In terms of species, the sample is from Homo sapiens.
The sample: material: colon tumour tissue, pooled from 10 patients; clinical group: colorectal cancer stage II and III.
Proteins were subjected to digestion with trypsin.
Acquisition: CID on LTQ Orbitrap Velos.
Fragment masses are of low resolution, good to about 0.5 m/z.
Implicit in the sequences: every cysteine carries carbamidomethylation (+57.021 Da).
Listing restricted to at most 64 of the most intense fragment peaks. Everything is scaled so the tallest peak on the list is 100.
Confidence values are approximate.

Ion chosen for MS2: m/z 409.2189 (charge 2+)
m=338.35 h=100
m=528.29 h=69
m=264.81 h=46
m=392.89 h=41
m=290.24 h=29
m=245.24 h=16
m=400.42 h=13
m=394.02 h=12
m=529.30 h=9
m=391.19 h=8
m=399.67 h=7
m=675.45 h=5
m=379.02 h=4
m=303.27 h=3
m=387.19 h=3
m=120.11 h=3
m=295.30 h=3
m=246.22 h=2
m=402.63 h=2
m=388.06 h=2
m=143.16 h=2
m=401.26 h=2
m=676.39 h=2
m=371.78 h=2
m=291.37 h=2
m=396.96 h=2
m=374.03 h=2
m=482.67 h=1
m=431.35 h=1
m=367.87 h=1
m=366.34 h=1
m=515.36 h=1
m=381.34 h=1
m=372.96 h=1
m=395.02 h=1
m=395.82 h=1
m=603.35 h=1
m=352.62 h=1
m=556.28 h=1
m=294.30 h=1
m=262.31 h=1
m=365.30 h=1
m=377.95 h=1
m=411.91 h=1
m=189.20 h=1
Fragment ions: 338.35 -> y6++, 528.29 -> y5, 264.81 -> y5++, 290.24 -> b3, 400.42 -> p-H2O++, 529.30 -> y5 isotope, 675.45 -> y6, 303.27 -> y3, 387.19 -> b4, 120.11 -> imm F, 246.22 -> y2, 676.39 -> y6 isotope
Assignment: AAFPQGGR[+14.0157]
Confidence: 99%
Formula: C36H56N12O10; Calculated monoisotopic mass: 816.4242 Da; Cleavages seen: 5 of 7; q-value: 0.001; Protein's organism: Homo sapiens; Observed mass: 816.423 Da; Residues the ladder does not order: G7-R8